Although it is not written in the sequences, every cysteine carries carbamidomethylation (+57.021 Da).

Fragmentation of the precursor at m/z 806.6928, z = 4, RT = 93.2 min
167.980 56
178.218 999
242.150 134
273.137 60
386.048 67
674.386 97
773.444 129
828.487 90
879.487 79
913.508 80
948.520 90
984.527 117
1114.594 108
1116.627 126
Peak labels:
y6: 674.386
y7: 773.444
y14(2+): 828.487
y16(2+): 913.508
y18(2+): 1114.594
y9: 1116.627
Possible identities:
* AALQEELQLCK(+114.04)GLVQALQTK(+114.04)VTQQGLK - 30%
Neutral mass: 3222.742 Da

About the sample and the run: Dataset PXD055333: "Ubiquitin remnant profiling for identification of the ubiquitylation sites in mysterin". Source organism: Homo sapiens. Experimental condition: strain: HEK293T; material: cells; genotype: mysterin RZ finger mutant (H4509A) overexpression; extract: K-ε-GG ubiquitin remnant peptide enrichment. enzyme=trypsin. Acquired on Orbitrap Fusion Lumos with HCD.